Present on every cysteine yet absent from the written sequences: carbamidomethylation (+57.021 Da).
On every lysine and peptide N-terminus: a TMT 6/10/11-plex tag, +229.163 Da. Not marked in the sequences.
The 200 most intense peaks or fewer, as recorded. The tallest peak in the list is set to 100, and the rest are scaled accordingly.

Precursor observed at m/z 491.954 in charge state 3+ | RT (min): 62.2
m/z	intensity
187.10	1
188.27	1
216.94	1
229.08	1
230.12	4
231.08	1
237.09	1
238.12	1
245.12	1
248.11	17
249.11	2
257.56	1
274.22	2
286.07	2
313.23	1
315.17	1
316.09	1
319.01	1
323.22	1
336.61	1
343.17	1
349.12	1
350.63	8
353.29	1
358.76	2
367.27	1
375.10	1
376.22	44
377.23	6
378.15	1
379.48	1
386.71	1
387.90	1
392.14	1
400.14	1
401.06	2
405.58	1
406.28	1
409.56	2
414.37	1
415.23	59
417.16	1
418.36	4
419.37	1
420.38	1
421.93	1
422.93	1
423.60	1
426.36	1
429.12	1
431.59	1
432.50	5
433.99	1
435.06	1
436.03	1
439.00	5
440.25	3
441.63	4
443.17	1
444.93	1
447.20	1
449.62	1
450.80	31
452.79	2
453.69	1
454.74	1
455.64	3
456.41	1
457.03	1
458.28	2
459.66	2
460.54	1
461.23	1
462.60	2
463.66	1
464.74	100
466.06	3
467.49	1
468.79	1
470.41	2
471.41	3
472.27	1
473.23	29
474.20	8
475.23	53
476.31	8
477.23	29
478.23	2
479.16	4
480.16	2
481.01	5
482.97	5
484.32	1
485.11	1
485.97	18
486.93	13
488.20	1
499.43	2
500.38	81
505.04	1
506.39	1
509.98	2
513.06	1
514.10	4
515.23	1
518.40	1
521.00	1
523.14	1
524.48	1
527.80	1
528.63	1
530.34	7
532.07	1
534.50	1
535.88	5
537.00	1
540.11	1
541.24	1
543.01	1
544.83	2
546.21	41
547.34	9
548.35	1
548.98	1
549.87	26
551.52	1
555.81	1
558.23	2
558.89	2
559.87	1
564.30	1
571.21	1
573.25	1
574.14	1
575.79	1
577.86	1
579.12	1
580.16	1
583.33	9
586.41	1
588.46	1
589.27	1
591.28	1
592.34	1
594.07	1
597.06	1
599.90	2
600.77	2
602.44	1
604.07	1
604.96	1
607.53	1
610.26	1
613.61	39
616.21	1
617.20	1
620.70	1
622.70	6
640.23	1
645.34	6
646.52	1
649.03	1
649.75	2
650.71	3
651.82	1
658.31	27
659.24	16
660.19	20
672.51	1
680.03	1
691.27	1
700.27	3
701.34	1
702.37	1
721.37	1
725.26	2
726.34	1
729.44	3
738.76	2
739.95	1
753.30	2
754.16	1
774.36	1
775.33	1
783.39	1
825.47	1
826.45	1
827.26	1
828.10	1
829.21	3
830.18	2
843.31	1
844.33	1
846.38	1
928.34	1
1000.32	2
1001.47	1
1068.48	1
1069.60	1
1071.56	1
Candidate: FHGEEVAVK
Match confidence: firm, 99%
Cleavages seen: 6 of 8
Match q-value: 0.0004
Observed mass: 1472.840 Da
Order not fixed by the main ion series: F1-H2, G3-E4
Marked peaks: 464.74 = b6++ | 500.38 = b7++ | 415.23 = b5++ | 475.23 = y2 | 376.22 = y1 | 546.21 = y3 | 549.87 = b8++ | 485.97 = p-H2O+++ | 547.34 = y3 iso1 | 476.31 = y2 iso1 | 350.63 = b4++ | 645.34 = y4 | 514.10 = b2 | 455.64 = b6-H2O++ | 700.27 = b4 | 829.21 = b5 | 458.28 = y2-NH3 | 830.18 = b5 iso1 | 515.23 = b2 iso1 | 646.52 = y4 iso1 | 701.34 = b4 iso1

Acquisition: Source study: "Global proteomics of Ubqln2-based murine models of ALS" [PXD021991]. Species listed for the study: Homo sapiens and Mus musculus. The sample: material: hippocampus; tmt channels: Ubqln2 knockout and wild type littermates mixed; method: TMT10-plex SPS-MS3, Orbitrap Fusion; fraction: 5. The protease here was trypsin. How were the ions fragmented? By CID. Low-resolution MS/MS; allow 0.5 m/z on fragment masses.